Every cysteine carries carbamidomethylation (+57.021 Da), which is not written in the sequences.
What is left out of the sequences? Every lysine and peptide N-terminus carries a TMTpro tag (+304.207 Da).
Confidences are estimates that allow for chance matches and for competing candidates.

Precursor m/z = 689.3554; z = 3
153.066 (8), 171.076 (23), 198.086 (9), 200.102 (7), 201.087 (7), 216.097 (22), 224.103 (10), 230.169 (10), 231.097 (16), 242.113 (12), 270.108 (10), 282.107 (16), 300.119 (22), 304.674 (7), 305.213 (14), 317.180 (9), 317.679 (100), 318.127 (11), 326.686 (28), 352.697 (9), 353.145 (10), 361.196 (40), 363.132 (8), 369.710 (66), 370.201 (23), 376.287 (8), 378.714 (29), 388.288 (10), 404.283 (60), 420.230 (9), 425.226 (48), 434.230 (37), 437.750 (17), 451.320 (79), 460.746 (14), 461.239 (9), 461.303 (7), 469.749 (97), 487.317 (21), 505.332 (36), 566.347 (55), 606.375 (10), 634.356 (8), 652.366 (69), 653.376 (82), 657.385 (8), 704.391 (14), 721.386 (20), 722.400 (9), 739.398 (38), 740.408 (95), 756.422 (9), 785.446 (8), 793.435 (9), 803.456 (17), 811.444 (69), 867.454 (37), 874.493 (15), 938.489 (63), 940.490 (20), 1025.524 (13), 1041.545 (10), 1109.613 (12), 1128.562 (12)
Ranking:
- VTM[Oxidation]SQASTEASSDK - 0.99
Chemical formula: C72[13C]14H146N18[15N]4O33S
Precursor error: -2.5 ppm
Share of listed intensity explained: 57%
From protein: Protein-arginine deiminase type-2 (PADI2, Q9Y2J8)
Protein's organism: Homo sapiens
Neutral mass: 2065.044 Da
Order taken from the database: none
Assigned peaks: y1 +K (451.320), y2 +D (566.347), y3 +S (653.376), y4 +S (740.408), y5 +A (811.444), y6 +E (940.490), y7 +T (1041.545), y8 +S (1128.562), b1 +V (404.283), b2 +T (505.332), b3 +M[Oxidation] (652.366), b4 +S (739.398), b5 +Q (867.454), b6 +A (938.489), b7 +S (1025.524), y4-H2O (722.400), y5-H2O (793.435), b2-H2O (487.317), b3-H2O (634.356), b4-H2O (721.386), b5-CH4SO (803.456), b6-CH4SO (874.493), a1 (376.287), int SQ-H2O (198.086), int QA (200.102), int EA (201.087), int SQ (216.097), int TE (231.097), int STE-H2O (300.119), int STE (318.127), int M[Oxidation]SQ (363.132), tag ion (305.213)

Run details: Species: Homo sapiens. Experimental condition: run type: fraction series; material: spinal cord tissue; extract: high-pH reversed-phase peptide fraction; fraction: 62. The protease here was trypsin. Peptides were fragmented with HCD and the spectra were recorded on Orbitrap Astral.